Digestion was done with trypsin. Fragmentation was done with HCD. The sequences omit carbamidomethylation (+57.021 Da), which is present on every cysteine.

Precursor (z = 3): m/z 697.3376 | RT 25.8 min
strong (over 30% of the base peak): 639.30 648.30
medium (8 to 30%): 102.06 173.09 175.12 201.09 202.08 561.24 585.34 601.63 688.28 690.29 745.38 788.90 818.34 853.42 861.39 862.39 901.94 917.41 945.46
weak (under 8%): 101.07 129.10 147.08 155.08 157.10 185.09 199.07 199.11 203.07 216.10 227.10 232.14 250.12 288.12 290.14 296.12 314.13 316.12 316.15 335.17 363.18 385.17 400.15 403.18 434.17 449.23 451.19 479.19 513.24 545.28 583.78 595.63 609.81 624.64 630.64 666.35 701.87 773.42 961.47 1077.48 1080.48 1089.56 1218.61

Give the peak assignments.
175.12 y1 +R, 232.14 y2 +G, 585.34 y5 +PQK, 773.42 y7 +ST, 1089.56 y10 +STQ, 545.28 y10(2+), 1218.61 y11 +E, 609.81 y11(2+), 666.35 y12(2+) +I, 701.87 y13(2+) +A, 745.38 y14(2+) +S, 788.90 y15(2+) +S, 853.42 y16(2+) +E, 901.94 y17(2+) +P, 601.63 y17(3+), 945.46 y18(2+) +S, 630.64 y18(3+), 201.09 b2 +AE, 288.12 b3 +S, 385.17 b4 +P, 688.28 b7 +ESS, 173.09 a2, 296.12 internal ESP-H2O, 314.13 internal ESP, 101.07 imm(Q), 102.06 imm(E)

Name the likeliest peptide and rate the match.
{"AESPESSAIESTQSTPQKGR": "firm"}
Probable co-eluting peptide: SNNYVQEPECR (2+), giving 202.08 b2, 316.12 b3, 479.19 b4, 561.24 y4, 690.29 y5, 818.34 y6, 917.41 y7, 1080.48 y8